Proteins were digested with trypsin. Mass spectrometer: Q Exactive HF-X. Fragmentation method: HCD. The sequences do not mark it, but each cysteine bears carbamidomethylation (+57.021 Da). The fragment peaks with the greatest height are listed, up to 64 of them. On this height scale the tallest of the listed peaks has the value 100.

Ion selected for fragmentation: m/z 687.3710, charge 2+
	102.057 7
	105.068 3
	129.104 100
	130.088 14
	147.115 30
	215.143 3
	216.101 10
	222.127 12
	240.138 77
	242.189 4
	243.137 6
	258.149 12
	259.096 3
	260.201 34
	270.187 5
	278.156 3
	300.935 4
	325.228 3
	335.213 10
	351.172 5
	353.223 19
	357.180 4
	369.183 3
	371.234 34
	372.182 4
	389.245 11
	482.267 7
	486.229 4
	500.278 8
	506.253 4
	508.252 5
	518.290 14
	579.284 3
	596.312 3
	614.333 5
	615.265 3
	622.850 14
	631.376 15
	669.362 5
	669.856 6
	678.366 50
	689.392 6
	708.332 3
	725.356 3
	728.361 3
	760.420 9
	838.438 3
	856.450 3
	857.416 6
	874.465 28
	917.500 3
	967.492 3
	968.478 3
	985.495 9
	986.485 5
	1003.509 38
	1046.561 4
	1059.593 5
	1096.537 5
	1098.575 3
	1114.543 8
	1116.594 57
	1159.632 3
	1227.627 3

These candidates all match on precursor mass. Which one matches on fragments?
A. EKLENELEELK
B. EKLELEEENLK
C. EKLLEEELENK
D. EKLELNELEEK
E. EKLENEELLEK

(A)

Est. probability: 99%
Fragment matches:
  102.057 a1
  129.104 y1-18
  130.088 y1-17
  147.115 y1
  215.143 internal-LE-28
  240.138 b2-18
  242.189 y2-18
  243.137 internal-LE
  258.149 b2
  259.096 internal-EE
  260.201 y2
  353.223 b3-18
  357.180 internal-LEN
  371.234 b3
  372.182 internal-ELE
  389.245 y3
  482.267 b4-18
  486.229 internal-LENE
  500.278 b4
  518.290 y4
  596.312 b5-18
  622.850 y10^2
  631.376 y5
  678.366 prec-18^2
  725.356 b6-18
  760.420 y6
  838.438 b7-18
  856.450 b7
  874.465 y7
  967.492 b8-18
  968.478 b8-17
  985.495 b8
  986.485 y8-17
  1003.509 y8
  1096.537 b9-18
  1098.575 y9-18
  1114.543 b9
  1116.594 y9
  1227.627 b10